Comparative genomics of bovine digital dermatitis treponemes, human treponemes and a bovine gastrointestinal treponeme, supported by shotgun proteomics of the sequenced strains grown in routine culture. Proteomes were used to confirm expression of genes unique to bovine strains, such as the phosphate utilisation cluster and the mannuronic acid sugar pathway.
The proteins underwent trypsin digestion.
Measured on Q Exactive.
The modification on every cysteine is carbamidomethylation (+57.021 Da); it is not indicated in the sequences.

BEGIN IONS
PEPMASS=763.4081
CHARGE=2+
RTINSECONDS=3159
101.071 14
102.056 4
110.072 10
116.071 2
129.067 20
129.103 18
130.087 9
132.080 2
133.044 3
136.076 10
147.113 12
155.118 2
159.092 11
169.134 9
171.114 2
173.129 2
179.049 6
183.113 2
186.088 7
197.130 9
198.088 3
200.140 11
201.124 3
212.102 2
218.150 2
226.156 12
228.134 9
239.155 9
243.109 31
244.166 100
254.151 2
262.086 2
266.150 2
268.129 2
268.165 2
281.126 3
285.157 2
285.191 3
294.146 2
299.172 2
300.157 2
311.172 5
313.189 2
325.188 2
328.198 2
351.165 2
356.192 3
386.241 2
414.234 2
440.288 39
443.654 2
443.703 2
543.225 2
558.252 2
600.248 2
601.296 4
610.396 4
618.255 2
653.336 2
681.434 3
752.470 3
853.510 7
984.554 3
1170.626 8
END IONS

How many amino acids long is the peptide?
It has 16 residues.

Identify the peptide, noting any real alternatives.
GANLGEMTAAGIPVPK
Conf.: firm, 99%
Other contenders: -

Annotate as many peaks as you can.
147.11 → y1
244.17 → y2
440.29 → y4
610.40 → y6
681.43 → y7
752.47 → y8
853.51 → y9
984.55 → y10
1170.63 → y12
129.07 → b2
243.11 → b3
356.19 → b4
129.10 → y1-H2O
130.09 → y1-NH3
226.16 → y2-H2O
101.07 → a2
328.20 → a4
169.13 → internal PV-CO
171.11 → internal LG
186.09 → internal AN
197.13 → internal PV
200.14 → internal NL-CO
228.13 → internal NL
268.17 → internal GIP
285.16 → internal NLG
299.17 → internal ANL
300.16 → internal LGE
313.19 → internal AAGI
102.06 → imm(E)

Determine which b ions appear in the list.
b2, b3 and b4.

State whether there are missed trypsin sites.
Missed cleavages: none.

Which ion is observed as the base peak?
The peak at m/z 244.166 belongs to y2, i.e. the last 2 residues (PK), charge 1+.

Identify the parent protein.
Phosphoenolpyruvate synthase (HMPREF9195_01206, A0AA87NR05, Treponema medium), residues 21 to 36.